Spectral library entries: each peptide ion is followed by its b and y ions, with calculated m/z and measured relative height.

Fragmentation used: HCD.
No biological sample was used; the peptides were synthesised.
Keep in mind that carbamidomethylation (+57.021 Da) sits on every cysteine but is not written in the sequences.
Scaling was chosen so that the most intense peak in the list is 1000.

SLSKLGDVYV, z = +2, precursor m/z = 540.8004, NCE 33
```
1) 118.0863 [600] [y1+]
2) 201.1234 [340] [b2+]
3) 281.1496 [950] [y2+]
4) 288.1554 [40] [b3+]
5) 351.1951 [20] [b7++]
6) 416.2504 [50] [b4+]
7) 529.3344 [180] [b5+]
8) 586.3559 [110] [b6+]
9) 665.3505 [80] [y6+]
10) 701.3828 [630] [b7+]
11) 793.4454 [70] [y7+]
12) 800.4512 [1000] [b8+]
13) 880.4775 [570] [y8+]
14) 963.5146 [130] [b9+]
```

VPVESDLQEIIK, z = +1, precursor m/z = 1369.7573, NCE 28
```
1) 425.2395 [60] [b4+]
2) 502.3235 [130] [y4+]
3) 512.2715 [60] [b5+]
4) 627.2985 [210] [b6+]
5) 630.3821 [240] [y5+]
6) 740.3825 [220] [b7+]
7) 743.4662 [380] [y6+]
8) 858.4931 [120] [y7+]
9) 868.4411 [390] [b8+]
10) 945.5251 [220] [y8+]
11) 997.4836 [1000] [b9+]
12) 1074.5677 [150] [y9+]
13) 1110.5677 [870] [b10+]
14) 1173.6361 [50] [y10+]
15) 1223.6519 [460] [b11+]
16) 1270.6890 [150] [y11+]
```

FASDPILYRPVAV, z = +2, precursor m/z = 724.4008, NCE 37
```
1) 118.0863 [30] [y1+]
2) 189.1234 [50] [y2+]
3) 219.1128 [520] [b2+]
4) 306.1448 [80] [b3+]
5) 385.2445 [80] [y4+]
6) 421.1718 [80] [b4+]
7) 514.3186 [30] [y9++]
8) 518.2245 [20] [b5+]
9) 541.3456 [140] [y5+]
10) 631.3086 [10] [b6+]
11) 704.4090 [340] [y6+]
12) 817.4930 [500] [y7+]
13) 930.5771 [200] [y8+]
14) 1027.6299 [1000] [y9+]
15) 1142.6569 [60] [y10+]
16) 1229.6888 [110] [y11+]
17) 1300.7260 [30] [y12+]
```

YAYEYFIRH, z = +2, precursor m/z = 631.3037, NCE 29
```
1) 156.0768 [1000] [y1+]
2) 235.1077 [280] [b2+]
3) 312.1779 [90] [y2+]
4) 425.2619 [70] [y3+]
5) 514.2534 [250] [y7++]
6) 527.2136 [50] [b4+]
7) 549.7720 [70] [y8++]
8) 572.3303 [90] [y4+]
9) 735.3937 [320] [y5+]
10) 864.4363 [200] [y6+]
11) 1027.4996 [300] [y7+]
12) 1098.5367 [90] [y8+]
```

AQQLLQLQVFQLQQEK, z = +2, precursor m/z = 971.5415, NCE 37
```
1) 147.1128 [80] [y1+]
2) 200.1030 [800] [b2+]
3) 328.1616 [1000] [b3+]
4) 404.2140 [170] [y3+]
5) 441.2456 [360] [b4+]
6) 532.2725 [210] [y4+]
7) 554.3297 [130] [b5+]
8) 645.3566 [330] [y5+]
9) 682.3882 [50] [b6+]
10) 773.4152 [120] [y6+]
11) 795.4723 [30] [b7+]
12) 920.4836 [220] [y7+]
13) 1019.5520 [90] [y8+]
14) 1147.6106 [70] [y9+]
15) 1260.6947 [80] [y10+]
16) 1388.7533 [40] [y11+]
17) 1501.8373 [30] [y12+]
```

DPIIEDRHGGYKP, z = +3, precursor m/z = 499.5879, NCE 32
```
1) 116.0706 [1000] [y1+]
2) 213.0870 [560] [b2+]
3) 244.1656 [100] [y2+]
4) 326.1711 [390] [b3+]
5) 439.2551 [50] [b4+]
6) 465.2330 [140] [y8++]
7) 488.7460 [30] [b8++]
8) 517.2567 [10] [b9++]
9) 529.7543 [380] [y9++]
10) 545.7675 [40] [b10++]
11) 568.2977 [30] [b5+]
12) 586.2964 [860] [y10++]
13) 627.2991 [40] [b11++]
14) 642.8384 [430] [y11++]
15) 658.3307 [30] [y6+]
16) 691.3647 [90] [y12++]
17) 839.4258 [10] [b7+]
18) 976.4847 [10] [b8+]
19) 1058.5013 [40] [y9+]
20) 1253.5909 [10] [b11+]
```

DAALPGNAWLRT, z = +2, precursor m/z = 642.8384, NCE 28
```
1) 187.0713 [200] [b2+]
2) 258.1085 [1000] [b3+]
3) 276.1666 [30] [y2+]
4) 371.1925 [150] [b4+]
5) 389.2507 [20] [y3+]
6) 457.7458 [450] [y8++]
7) 514.2878 [90] [y9++]
8) 575.3300 [30] [y4+]
9) 646.3671 [20] [y5+]
10) 760.4100 [10] [y6+]
11) 817.4315 [40] [y7+]
12) 914.4843 [900] [y8+]
13) 1027.5684 [30] [y9+]
```